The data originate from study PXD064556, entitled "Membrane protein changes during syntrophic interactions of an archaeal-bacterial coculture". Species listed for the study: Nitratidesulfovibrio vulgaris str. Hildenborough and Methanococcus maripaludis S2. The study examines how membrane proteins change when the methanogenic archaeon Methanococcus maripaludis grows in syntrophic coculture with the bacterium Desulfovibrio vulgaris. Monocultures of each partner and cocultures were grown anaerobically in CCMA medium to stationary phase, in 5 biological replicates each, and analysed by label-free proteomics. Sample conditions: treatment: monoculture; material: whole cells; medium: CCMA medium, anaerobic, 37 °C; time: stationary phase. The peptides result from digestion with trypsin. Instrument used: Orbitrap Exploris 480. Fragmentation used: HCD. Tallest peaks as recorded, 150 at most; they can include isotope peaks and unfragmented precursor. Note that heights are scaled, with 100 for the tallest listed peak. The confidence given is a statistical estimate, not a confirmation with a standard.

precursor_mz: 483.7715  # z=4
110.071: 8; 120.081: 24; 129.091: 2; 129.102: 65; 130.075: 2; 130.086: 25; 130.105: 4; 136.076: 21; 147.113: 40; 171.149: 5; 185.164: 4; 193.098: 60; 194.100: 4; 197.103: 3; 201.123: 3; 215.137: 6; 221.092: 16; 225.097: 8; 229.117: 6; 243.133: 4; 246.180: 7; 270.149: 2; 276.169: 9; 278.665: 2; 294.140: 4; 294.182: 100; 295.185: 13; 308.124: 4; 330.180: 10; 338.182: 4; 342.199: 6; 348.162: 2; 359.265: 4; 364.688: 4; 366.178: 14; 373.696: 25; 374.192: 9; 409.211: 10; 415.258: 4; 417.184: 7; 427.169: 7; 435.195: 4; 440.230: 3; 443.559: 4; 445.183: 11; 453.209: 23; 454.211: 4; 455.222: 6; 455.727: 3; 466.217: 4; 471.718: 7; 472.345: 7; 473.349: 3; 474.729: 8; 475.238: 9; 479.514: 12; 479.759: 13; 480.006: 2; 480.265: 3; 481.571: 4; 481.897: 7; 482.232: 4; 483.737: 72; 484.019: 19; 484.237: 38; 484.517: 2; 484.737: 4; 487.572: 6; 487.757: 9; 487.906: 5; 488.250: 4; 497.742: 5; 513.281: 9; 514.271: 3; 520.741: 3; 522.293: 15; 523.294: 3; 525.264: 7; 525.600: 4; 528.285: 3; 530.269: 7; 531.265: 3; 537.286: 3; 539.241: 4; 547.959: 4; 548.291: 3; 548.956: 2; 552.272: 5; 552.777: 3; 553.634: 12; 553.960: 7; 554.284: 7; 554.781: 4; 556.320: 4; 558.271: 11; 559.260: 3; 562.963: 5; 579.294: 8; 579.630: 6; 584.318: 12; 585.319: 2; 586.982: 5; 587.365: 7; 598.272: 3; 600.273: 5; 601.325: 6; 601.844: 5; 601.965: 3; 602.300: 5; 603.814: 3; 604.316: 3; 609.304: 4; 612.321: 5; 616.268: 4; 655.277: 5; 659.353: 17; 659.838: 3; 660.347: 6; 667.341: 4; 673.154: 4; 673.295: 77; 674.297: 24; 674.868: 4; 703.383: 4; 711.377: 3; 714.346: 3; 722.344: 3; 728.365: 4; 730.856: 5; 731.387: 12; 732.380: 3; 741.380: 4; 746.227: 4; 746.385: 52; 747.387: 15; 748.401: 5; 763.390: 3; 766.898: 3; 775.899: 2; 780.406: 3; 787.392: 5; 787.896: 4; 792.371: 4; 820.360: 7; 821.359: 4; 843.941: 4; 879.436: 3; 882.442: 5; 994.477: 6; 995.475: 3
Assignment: LRENAFKDENKDLLVK (99%)
Calculated mass: 1931.0476 Da; Cleavages seen: 12 of 15; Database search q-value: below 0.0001; Protein's organism: Methanococcus maripaludis; Measured neutral mass: 1931.057 Da; Order taken from the database: L1-N4
Fragment annotation: 147.113 is y1, 246.180 is y2, 359.265 is y3, 472.345 is y4, 587.365 is y5, 415.258 is y7++, 537.286 is y9++, 674.868 is y11++, 513.281 is b4, 584.318 is b5, 731.387 is b6, 487.757 is b8++, 552.272 is b9++, 609.304 is b10++, 730.856 is b12++, 487.572 is b12+++, 787.392 is b13++, 525.264 is b13+++, 843.941 is b14++, 562.963 is b14+++, 129.102 is y1-H2O, 130.086 is y1-NH3, 528.285 is y9-H2O++, 714.346 is b6-NH3, 722.344 is b12-NH3++, 556.320 is a5, 703.383 is a6, 479.514 is p-NH3++++, 120.081 is imm F, 130.105 is y1-H2O isotope, 473.349 is y4 isotope, 487.906 is b12+++ isotope, 525.600 is b13+++ isotope, 552.777 is b9++ isotope, 585.319 is b5 isotope, 787.896 is b13++ isotope